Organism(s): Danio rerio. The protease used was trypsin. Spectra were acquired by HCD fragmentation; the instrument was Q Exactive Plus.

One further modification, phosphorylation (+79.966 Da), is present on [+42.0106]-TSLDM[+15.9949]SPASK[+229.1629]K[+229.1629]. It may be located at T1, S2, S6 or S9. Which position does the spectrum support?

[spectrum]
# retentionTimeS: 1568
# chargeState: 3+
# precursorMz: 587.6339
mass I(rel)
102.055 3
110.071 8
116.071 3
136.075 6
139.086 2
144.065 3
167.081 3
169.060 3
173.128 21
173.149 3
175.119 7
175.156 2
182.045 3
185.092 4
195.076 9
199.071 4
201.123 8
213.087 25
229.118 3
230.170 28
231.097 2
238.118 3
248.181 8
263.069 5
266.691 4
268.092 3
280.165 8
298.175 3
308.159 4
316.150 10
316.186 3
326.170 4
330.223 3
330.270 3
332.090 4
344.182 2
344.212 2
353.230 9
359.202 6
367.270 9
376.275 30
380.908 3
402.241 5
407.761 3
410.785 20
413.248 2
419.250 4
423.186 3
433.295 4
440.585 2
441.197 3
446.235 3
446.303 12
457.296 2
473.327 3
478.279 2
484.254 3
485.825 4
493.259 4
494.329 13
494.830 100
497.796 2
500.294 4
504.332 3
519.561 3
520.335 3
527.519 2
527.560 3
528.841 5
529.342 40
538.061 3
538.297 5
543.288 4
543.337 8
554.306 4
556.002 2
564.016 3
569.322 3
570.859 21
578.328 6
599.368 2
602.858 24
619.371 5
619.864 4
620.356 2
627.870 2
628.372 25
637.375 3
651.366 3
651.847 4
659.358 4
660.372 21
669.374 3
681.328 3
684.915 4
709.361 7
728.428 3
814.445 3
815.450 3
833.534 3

S6 accounts for y(3) 2+ at 410.785, y(4) 2+ at 446.303 and y(5) 2+ at 494.830, which S9 cannot do. y(6) 2+ at 578.328, y(7) 2+ at 651.847 and y(8) 2+ at 709.361 will fit S6 but will not fit S2. y(6) 2+ at 578.328, y(7) 2+ at 651.847 and y(8) 2+ at 709.361 can be explained by S6 but not by T1. [+42.0106]-TSLDM[+15.9949]S[+79.9663]PASK[+229.1629]K[+229.1629], modified at S6.

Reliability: 99%
Peak assignments:
a(1) 116.071
b(1) 144.065
int(SL-CO) 173.128
int(SL) 201.123
b(2)-H2O 213.087
int(LD) 229.118
intact tag 230.170
b(2) 231.097
int(DM[+15.9949]) 263.069
int(SLD) 316.150
a(3) 316.186
b(3)-H2O 326.170
b(3) 344.182
y(2) 2+ 367.270
y(1) 376.275
y(3) 2+ 410.785
b(4)-H2O 441.197
y(4) 2+ 446.303
y(5)-H2O 2+ 485.825
y(5) 2+ 494.830
y(6)-H3PO4 2+ 529.342
y(6)-H2O 2+ 569.322
y(6) 2+ 578.328
y(7)-H3PO4 2+ 602.858
y(7) 2+ 651.847
y(8)-H3PO4 2+ 660.372
y(8) 2+ 709.361